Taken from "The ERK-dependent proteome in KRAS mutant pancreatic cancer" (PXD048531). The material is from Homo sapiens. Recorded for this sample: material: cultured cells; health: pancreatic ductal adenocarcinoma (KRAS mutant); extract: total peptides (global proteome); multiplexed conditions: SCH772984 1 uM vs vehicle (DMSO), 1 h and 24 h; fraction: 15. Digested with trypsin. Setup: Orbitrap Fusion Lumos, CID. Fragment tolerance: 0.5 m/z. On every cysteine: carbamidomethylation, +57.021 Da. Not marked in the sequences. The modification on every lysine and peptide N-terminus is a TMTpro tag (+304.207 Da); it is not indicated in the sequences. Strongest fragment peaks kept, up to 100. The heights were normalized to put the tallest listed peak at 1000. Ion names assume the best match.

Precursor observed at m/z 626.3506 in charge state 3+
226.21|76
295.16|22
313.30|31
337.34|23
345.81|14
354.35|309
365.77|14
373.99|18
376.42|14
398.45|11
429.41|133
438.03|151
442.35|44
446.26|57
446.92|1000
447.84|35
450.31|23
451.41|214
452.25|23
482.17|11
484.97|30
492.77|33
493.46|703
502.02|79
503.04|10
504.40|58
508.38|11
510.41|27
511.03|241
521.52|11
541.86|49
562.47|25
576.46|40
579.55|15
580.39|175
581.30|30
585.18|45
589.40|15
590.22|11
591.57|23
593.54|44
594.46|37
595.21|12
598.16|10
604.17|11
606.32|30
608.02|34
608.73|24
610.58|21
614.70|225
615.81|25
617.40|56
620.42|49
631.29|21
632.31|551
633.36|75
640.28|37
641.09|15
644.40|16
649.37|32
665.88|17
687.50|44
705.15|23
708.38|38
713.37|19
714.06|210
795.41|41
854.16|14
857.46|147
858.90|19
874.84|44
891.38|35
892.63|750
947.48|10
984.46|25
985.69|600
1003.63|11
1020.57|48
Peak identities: 451.41: y1 +K; 580.39: y2 +E; 708.38: y3 +Q; 795.41: y4 +S; 892.63: y5 +P; 446.92: y5++; 1020.57: y6 +Q; 511.03: y6++; 687.50: y9++ +QPQ; 504.40: b2 +AQ; 632.31: b3 +Q; 857.46: b5 +PQ; 429.41: b5++; 985.69: b6 +Q; 493.46: b6++; 541.86: b7++ +P; 714.06: b10++ +SQE; 562.47: y2-H2O; 438.03: y5-H2O++; 452.25: y1 isotope; 581.30: y2 isotope; 633.36: b3 isotope
Call: AQQPQQPSQEK
ID confidence: very strong, 99%
Modified residues: only the fixed ones
Theoretical neutral mass: 1876.0300 Da
Precursor error: +0.0 ppm
Explained intensity: 73%
Bonds covered: 8 of 10
Protein match: Conserved oligomeric Golgi complex subunit 1 (COG1, Q8WTW3)
Location: 103-113